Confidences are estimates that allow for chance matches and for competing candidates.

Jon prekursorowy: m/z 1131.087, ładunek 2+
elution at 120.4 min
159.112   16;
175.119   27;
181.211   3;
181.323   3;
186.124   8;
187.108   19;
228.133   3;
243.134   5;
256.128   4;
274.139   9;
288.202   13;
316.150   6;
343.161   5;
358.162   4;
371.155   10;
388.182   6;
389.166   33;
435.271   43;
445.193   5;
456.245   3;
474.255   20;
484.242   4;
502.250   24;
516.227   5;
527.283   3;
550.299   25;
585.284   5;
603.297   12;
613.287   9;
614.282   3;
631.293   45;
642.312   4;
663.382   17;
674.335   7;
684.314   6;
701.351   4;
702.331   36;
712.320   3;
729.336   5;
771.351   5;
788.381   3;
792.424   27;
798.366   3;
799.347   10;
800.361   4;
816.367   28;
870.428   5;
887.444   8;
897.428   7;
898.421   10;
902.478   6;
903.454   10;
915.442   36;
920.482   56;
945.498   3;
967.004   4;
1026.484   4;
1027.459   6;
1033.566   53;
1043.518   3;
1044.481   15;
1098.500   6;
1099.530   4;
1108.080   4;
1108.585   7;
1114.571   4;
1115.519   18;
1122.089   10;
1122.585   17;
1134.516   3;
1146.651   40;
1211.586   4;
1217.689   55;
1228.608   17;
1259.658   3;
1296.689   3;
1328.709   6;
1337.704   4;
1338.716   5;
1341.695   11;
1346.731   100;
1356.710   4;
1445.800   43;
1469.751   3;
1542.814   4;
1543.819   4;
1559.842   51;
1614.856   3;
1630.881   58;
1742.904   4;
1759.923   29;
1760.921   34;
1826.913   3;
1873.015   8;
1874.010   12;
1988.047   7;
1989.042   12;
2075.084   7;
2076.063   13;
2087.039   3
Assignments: y1 175.119 | y2 288.202 | y3 435.271 | y4 550.299 | y5 663.382 | y6 792.424 | y7 920.482 | y8 1033.566 | y9 1146.651 | y10 1217.689 | y11 1346.731 | y12 1445.800 | y13 1559.842 | y14 1630.881 | y15 1759.923 | y16 1873.015 | y17 1988.047 | y18 2075.084 | b2 274.139 | b3 389.166 | b4 502.250 | b5 631.293 | b6 702.331 | b7 816.367 | b8 915.442 | b9 1044.481 | b10 1115.519 | b11 1228.608 | b12 1341.695 | b13 1469.751 | b16 1826.913 | b18 2087.039 | y7-H2O 902.478 | y7-NH3 903.454 | y11-H2O 1328.709 | y13-NH3 1542.814 | y15-NH3 1742.904 | b2-H2O 256.128 | b3-H2O 371.155 | b4-H2O 484.242 | b5-H2O 613.287 | b6-H2O 684.314 | b7-H2O 798.366 | b7-NH3 799.347 | b8-H2O 897.428 | b8-NH3 898.421 | b9-H2O 1026.484 | b9-NH3 1027.459 | b10-NH3 1098.500 | b11-NH3 1211.586 | a1 159.112 | a4 474.255 | a5 603.297 | a6 674.335 | a7 788.381 | a8 887.444 | precursor-H2O²⁺ 1122.089 | int. LE 243.134 | int. SDL 316.150 | int. NVE 343.161 | int. DLE 358.162 | int. SDLE 445.193 | precursor-H2O²⁺ 13C 1122.585 | y13-NH3 13C 1543.819 | y15 13C 1760.921 | y16 13C 1874.010 | y17 13C 1989.042
ID: K[+58.0055]SDLEANVEALIQEIDFLR
Confidence: 55%
Not ruled out: [+58.0055]-KSDLEANVEALIQEIDFLR (confidence 15%); anything else (confidence 30%)
Observed mass: 2260.159 Da

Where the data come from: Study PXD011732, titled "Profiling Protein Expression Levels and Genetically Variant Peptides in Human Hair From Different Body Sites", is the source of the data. Taxon: Homo sapiens. Protein cleavage by trypsin. Precursors were fragmented using HCD; instrument: Q Exactive.